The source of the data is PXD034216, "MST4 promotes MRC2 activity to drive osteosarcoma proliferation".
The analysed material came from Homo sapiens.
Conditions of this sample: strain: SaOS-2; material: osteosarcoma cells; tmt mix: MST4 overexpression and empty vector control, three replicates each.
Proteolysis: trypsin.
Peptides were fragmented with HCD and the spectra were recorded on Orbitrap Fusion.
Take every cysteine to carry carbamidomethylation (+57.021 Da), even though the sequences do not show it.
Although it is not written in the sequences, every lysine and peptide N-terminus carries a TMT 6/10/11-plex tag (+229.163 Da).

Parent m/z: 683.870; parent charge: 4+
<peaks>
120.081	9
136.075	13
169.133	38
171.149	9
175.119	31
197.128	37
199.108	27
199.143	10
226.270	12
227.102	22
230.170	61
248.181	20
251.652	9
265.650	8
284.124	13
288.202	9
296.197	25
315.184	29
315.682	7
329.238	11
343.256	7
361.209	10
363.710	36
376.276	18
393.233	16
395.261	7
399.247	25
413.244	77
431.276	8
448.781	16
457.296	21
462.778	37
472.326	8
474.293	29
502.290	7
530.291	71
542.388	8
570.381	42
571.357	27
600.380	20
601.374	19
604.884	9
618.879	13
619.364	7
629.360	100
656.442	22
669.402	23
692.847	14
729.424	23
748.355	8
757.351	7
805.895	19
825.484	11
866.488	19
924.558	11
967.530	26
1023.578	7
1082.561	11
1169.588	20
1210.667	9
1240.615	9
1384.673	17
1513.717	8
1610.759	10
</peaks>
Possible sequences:
#1 YHVPVVVVPEGSASDTHEQAILR (confident, 99%)
Formula: C119[13C]4H195N32[15N]O37
Monoisotopic mass: 2731.4496 Da
Backbone bonds with an ion: 19 of 22
Source protein: Dolichyl-diphosphooligosaccharide--protein glycosyltransferase subunit 2 (RPN2, P04844)
Protein positions: 267-289
Measured neutral mass: 2731.451 Da
Residues whose order the peaks leave open: G11-S12, A20-I21
Fragment assignments:
629.360 b3
413.244 b5++
530.291 b2
230.170 cleaved tag
169.133 int VP-CO
462.778 b6++
197.128 int VP
363.710 b4++
175.119 y1
315.184 b3++
199.108 int PE-CO
967.530 y8
296.197 int VPV
729.424 y6
227.102 int PE
600.380 y5
1169.588 y10
805.895 y15++
866.488 y7
601.374 a3
1384.673 y13
393.233 b1
692.847 y13++
284.124 int PEG
136.075 immonium Y
1082.561 y9
825.484 b5
924.558 b6
1610.759 y15
199.143 int VV
288.202 y2
1240.615 y11
171.149 int VV-CO
472.326 y4
1513.717 y14
748.355 y14-H2O++
265.650 b2++
502.290 a2
757.351 y14++